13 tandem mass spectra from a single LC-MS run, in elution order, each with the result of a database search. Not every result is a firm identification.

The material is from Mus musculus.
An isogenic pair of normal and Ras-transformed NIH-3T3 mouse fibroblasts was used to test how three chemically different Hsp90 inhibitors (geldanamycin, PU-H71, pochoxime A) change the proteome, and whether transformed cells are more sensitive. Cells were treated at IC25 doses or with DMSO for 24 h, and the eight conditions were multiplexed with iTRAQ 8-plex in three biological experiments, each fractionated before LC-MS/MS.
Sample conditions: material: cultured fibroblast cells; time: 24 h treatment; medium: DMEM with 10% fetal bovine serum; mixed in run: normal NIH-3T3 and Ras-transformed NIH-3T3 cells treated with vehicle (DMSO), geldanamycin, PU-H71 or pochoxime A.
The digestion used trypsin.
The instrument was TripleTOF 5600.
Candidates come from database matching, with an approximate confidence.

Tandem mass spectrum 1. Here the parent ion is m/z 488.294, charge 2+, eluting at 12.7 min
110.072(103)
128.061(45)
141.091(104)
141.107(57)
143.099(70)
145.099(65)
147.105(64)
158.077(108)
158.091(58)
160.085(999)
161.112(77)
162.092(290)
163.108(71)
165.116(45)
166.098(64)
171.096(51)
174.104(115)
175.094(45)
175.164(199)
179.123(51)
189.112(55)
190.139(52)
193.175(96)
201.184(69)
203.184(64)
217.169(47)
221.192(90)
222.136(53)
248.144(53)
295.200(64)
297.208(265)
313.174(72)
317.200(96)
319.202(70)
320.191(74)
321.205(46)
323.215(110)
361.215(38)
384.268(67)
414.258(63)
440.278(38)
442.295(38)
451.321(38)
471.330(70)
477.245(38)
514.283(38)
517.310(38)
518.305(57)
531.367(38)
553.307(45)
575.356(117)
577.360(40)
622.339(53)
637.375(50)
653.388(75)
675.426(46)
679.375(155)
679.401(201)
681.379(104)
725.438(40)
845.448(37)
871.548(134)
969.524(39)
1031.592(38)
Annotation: none made
Likeliest peptide: unknown

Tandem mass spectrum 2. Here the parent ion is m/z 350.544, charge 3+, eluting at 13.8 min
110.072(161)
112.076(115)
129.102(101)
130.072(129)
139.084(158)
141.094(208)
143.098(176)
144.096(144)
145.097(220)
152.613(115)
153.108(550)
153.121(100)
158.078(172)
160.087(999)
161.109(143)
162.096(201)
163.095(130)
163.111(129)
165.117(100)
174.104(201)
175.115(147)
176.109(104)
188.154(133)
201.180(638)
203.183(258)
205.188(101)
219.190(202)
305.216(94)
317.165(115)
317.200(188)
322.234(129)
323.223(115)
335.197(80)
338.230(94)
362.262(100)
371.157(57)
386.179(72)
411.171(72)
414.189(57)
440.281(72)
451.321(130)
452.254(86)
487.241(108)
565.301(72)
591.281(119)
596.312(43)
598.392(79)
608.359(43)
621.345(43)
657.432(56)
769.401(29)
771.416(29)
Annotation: none made
Likeliest peptide: not identified

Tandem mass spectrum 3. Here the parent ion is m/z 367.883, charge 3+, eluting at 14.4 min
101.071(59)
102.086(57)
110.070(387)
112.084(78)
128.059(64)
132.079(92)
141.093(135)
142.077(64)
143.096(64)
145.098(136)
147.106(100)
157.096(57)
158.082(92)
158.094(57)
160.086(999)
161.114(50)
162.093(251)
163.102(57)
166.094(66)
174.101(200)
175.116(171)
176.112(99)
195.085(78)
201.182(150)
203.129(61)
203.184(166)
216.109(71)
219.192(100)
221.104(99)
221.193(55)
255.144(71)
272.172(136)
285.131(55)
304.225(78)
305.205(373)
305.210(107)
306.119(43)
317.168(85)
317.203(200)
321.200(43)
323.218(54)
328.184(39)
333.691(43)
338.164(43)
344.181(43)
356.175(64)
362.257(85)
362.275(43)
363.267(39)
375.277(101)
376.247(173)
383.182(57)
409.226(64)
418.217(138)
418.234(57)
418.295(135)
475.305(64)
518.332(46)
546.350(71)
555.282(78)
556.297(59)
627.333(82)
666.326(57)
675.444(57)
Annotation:
y1: 175.116
y2: 272.172
y3: 409.226
y4: 556.297
y5: 627.333
b1: 376.247
b2: 475.305
b3: 546.350
y1-NH3: 158.094
y2-NH3: 255.144
imm H: 110.070
intact tag: 305.210
Likeliest peptide: (+304.21)-AVAFHPR
Conf.: 90%
Could also be: n/a

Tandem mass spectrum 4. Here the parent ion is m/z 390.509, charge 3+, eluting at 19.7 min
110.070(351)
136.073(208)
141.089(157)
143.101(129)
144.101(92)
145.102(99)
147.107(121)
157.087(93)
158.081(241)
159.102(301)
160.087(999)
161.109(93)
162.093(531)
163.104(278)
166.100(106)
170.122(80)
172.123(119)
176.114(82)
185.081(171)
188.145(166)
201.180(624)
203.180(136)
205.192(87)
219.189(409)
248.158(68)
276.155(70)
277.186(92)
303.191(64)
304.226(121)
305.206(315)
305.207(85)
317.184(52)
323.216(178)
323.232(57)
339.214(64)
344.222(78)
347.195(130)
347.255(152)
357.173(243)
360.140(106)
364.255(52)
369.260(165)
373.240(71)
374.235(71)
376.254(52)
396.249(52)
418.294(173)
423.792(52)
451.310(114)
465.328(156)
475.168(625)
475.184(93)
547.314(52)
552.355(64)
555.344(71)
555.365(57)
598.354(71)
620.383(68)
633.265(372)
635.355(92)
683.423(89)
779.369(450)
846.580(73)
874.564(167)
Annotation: none made
Likeliest peptide: unassigned

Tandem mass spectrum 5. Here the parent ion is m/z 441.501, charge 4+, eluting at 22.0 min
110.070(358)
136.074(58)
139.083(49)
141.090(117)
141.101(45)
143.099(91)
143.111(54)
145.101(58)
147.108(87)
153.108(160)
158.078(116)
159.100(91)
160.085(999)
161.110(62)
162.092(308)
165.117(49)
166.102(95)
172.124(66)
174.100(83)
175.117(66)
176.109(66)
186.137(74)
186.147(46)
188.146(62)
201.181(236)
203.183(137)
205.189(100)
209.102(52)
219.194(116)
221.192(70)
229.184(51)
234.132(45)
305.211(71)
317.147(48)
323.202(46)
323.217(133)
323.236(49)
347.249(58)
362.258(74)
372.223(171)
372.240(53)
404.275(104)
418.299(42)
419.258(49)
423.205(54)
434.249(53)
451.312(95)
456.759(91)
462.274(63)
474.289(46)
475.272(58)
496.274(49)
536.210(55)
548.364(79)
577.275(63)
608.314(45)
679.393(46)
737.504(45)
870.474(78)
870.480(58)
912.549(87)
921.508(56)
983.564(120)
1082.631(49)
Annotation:
y1: 451.312
y2: 548.364
b1: 404.275
b8++: 608.314
imm H: 110.070
imm Y: 136.074
intact tag: 305.211
Likeliest peptide: (+304.21)-VLPGDHEYPK(+304.21)
Conf.: 30%
Could also be: another sequence or form [70%]

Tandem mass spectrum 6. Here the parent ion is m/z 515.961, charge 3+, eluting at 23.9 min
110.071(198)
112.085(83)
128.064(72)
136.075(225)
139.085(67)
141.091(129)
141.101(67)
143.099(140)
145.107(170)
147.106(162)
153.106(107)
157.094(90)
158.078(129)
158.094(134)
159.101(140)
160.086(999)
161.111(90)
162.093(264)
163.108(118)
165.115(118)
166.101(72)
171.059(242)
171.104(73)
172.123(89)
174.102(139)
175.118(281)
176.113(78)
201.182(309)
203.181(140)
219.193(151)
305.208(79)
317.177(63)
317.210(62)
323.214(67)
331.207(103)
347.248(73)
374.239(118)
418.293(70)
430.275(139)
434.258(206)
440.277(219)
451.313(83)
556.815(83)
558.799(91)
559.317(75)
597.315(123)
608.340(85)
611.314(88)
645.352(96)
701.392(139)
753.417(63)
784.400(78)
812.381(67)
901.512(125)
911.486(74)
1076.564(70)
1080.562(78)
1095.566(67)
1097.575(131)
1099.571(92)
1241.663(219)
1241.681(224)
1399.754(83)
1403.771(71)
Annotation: none made
Likeliest peptide: unassigned

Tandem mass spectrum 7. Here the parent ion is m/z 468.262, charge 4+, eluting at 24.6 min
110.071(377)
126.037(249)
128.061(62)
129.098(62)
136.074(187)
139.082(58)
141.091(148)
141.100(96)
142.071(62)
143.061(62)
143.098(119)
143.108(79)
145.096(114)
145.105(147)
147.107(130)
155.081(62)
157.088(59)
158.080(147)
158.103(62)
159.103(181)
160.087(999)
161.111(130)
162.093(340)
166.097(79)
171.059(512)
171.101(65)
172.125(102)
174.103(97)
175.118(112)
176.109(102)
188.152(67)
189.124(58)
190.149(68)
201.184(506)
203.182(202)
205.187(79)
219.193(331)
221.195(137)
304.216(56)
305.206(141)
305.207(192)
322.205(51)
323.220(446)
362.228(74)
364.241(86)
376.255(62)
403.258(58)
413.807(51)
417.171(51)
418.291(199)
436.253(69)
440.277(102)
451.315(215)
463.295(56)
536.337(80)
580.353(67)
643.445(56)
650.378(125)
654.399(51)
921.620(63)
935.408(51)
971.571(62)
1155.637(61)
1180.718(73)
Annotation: none made
Likeliest peptide: unknown

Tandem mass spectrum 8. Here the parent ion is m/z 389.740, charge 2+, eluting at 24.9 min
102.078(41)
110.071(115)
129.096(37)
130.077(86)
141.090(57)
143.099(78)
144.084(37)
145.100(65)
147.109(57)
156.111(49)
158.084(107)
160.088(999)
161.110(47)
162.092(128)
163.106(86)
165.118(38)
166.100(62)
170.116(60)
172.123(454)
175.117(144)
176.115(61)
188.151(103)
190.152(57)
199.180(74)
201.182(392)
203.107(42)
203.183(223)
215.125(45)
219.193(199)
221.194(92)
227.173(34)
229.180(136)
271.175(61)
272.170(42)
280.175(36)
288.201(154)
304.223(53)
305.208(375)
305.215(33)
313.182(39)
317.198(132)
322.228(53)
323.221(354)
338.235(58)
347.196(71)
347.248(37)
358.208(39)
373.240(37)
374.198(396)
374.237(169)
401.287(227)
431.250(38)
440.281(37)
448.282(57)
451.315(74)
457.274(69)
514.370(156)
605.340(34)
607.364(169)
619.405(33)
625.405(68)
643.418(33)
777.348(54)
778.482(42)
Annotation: none made
Likeliest peptide: unassigned

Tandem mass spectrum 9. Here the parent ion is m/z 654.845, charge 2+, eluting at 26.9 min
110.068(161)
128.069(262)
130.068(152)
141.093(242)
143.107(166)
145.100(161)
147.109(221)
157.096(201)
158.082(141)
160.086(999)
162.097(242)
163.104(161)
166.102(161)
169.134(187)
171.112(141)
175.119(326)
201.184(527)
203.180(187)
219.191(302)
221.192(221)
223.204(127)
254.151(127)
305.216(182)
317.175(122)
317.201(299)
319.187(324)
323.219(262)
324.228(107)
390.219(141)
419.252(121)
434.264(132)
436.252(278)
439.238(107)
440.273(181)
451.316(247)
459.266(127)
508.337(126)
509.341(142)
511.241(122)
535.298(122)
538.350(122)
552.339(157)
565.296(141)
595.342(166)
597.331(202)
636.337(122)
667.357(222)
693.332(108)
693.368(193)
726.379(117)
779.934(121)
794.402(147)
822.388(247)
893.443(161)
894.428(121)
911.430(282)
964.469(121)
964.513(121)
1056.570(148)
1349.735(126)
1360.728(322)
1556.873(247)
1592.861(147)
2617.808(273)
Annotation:
y1: 175.119
b1: 434.264
b2: 565.296
b3: 693.368
b4: 822.388
b5: 893.443
y6-H2O: 726.379
a4: 794.402
intact tag: 305.216
Likeliest peptide: (+304.21)-EMQEAQLR
Conf.: 70%
Could also be: another sequence or form [30%]

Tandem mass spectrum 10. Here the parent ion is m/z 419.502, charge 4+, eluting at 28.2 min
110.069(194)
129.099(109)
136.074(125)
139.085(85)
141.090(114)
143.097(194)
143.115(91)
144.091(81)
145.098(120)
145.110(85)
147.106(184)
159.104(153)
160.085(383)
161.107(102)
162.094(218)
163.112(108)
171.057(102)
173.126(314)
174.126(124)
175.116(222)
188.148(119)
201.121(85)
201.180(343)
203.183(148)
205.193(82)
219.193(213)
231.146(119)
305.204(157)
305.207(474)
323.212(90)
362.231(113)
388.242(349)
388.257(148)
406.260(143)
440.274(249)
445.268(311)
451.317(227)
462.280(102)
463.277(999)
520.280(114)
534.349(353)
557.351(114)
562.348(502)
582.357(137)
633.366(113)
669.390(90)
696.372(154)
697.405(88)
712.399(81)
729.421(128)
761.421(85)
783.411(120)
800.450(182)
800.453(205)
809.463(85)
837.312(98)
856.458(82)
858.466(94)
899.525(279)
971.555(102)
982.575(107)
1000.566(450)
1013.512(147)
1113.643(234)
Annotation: none made
Likeliest peptide: none found

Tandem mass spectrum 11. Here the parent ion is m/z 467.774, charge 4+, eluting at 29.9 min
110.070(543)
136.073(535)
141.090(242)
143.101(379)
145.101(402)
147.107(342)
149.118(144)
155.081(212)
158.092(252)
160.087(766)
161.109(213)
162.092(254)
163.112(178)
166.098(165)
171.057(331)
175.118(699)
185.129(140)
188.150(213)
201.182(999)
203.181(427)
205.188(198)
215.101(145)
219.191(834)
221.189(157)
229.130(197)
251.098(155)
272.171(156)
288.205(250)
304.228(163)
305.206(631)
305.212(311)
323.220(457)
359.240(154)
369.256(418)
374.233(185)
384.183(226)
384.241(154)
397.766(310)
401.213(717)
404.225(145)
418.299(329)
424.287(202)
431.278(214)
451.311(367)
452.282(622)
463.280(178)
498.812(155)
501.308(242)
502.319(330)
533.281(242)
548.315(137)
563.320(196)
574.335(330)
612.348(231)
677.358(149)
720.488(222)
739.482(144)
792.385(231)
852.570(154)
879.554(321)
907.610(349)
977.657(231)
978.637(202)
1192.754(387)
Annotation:
y1: 175.118
y5: 501.308
b1++: 369.256
y1-NH3: 158.092
y2-NH3: 229.130
y6-NH3: 612.348
precursor-H2O++++: 463.280
intact tag: 305.212
Likeliest peptide: (+304.21)-K(+304.21)MEEIQAIAAR
Conf.: 40%
Could also be: (+304.21)-K(+304.21)IC(+57.02)DIAAELAR [5%]; another sequence or form [55%]
The evidence is split between these peptides.

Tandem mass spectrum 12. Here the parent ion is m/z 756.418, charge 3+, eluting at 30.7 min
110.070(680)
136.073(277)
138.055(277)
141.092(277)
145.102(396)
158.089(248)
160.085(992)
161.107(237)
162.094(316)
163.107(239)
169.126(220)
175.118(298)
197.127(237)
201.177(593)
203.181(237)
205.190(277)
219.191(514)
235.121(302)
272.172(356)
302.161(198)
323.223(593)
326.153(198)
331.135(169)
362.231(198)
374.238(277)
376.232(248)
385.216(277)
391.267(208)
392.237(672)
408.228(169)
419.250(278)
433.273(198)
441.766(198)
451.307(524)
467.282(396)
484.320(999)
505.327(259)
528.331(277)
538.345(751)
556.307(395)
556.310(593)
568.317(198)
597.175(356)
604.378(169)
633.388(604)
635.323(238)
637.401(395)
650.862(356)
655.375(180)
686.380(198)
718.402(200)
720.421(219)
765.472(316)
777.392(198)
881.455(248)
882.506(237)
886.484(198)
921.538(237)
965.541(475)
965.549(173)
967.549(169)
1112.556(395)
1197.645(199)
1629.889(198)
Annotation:
y1: 451.307
y2: 538.345
y4: 765.472
y6: 967.549
b1: 362.231
b2: 419.250
b3: 556.310
b4: 655.375
b5++: 385.216
b6: 882.506
b6++: 441.766
b10++: 650.862
b11++: 686.380
y4-H2O++: 374.238
b7-H2O: 965.549
b8-H2O: 1112.556
a2: 391.267
imm H: 110.070
Likeliest peptide: (+304.21)-GGHVNLTM(+15.99)LGAMQVSK(+304.21)
Conf.: 98%
Could also be: n/a

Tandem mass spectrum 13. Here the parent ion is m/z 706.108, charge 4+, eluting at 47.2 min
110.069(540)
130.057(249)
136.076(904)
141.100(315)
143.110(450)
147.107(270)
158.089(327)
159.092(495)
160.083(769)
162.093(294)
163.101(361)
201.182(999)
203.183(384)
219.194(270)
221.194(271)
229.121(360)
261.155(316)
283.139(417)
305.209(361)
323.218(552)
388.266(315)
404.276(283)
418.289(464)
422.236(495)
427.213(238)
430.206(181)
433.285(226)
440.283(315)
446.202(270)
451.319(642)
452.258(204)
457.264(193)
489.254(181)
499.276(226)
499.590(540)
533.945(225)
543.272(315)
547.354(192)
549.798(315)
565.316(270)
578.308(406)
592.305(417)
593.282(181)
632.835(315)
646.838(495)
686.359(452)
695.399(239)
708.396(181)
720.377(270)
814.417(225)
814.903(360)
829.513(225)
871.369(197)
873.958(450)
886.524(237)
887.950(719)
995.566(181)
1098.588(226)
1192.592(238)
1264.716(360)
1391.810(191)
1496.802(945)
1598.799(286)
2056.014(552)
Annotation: none made
Likeliest peptide: no peptide assigned